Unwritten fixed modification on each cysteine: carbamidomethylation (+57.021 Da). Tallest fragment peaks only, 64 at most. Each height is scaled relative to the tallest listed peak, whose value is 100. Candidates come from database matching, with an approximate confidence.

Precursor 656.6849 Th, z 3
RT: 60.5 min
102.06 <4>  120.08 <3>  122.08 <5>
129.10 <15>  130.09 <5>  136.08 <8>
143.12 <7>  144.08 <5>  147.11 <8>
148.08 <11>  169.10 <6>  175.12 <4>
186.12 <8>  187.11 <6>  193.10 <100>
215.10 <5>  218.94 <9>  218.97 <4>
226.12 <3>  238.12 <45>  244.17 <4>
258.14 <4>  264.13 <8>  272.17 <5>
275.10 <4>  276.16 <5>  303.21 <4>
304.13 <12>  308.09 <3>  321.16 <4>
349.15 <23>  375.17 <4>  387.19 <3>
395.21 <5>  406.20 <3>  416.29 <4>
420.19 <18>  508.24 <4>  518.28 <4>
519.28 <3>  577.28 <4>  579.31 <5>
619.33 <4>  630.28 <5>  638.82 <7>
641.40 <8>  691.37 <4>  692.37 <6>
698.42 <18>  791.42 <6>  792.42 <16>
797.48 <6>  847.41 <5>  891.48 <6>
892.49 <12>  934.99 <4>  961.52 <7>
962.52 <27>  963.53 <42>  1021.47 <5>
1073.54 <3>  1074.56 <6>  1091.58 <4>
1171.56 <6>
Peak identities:
y_1: 147.11
y_3: 303.21
y_4: 416.29
y_6: 641.40
y_7: 698.42
y_8: 797.48
y_18++: 934.99
b_2: 215.10
b_4: 387.19
b_11: 1171.56
y_1-H2O: 129.10
y_1-NH3: 130.09
b_11-H2O++: 577.28
a_2: 187.11
a_3: 258.14
immonium E: 102.06
Leading candidate: VDATRPEATTEVGPQIGVK [90%]
Mods: none
Monoisotopic mass: 1967.0324 Da
Error: +0.3 ppm
Intensity explained: 17%
Protein: Msx2-interacting protein (SPEN, Q96T58)
Residues: 2006-2024
Protein's organism: Homo sapiens
Stretches of unproven order: A3-T4, R5-E11, P14-Q15, G17-V18

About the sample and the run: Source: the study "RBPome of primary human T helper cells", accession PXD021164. The sample under study is from Homo sapiens. The study maps RNA-binding proteins (the RBPome) of primary T helper cells by UV crosslinking followed by oligo-dT RNA interactome capture and orthogonal organic phase separation. This human RNA interactome capture subset compares UV-crosslinked with non-crosslinked CD4+ T cell blasts cultured under TH0 conditions from separate donors, plus one induced regulatory T cell sample. Recorded for this sample: material: CD4+ T helper cells (TH0 culture); treatment: UV crosslinking; extract: oligo-dT RNA interactome capture eluate, RNase treated. The protein sample was treated with trypsin for digestion. Instrument: Q Exactive HF (fragmentation by HCD).